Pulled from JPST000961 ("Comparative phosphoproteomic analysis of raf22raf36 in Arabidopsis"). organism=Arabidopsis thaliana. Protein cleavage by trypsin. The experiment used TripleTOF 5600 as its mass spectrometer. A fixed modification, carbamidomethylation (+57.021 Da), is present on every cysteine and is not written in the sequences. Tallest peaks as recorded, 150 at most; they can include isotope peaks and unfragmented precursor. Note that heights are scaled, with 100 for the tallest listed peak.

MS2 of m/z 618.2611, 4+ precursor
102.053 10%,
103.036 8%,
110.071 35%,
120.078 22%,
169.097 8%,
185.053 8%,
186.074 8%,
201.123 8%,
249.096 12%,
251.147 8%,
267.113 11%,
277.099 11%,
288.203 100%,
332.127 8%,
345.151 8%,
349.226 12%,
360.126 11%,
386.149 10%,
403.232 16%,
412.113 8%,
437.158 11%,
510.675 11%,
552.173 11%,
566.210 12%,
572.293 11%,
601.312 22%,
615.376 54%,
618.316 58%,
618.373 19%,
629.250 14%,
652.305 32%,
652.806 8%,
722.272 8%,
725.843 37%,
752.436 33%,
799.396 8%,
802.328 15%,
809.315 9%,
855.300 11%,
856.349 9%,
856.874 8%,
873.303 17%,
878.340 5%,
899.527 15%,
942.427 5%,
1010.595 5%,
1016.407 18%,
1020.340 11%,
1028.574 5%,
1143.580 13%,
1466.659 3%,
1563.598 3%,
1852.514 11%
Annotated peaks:
* 288.203 = y2 +LR
* 403.232 = y3 +D
* 615.376 = y5 +LV
* 752.436 = y6 +H
* 1143.580 = y9 +DEF
* 572.293 = y9 2+
* 652.305 = y10 2+ +C
* 725.843 = y11 2+ +F
* 856.874 = y13 2+ +DM(ox)
* 873.303 = b7
* 437.158 = b7 2+
* 1020.340 = b8 +M(ox)
* 510.675 = b8 2+
* 855.300 = b7-H2O
* 386.149 = internal HM(ox)T
* 552.173 = internal FCDE
* 110.071 = Imm-H
* 120.078 = Imm-F
* 652.806 = y10 2+ isotope
Peptide: NEHM(ox)TEDM(ox)FCDEFHLVDLR (prob. 99%)
Modifications: oxidation on M4 and oxidation on M8 | Elemental formula: C103H152N28O37S3 | Share of listed intensity explained: 54% | Bond coverage: 9 of 18 | Protein: GDP-mannose 3,5-epimerase (At5g28840, Q93VR3) | Species: Arabidopsis thaliana | Order not fixed by the main ion series: N1-E6, D11-F13, L15-V16, L18-R19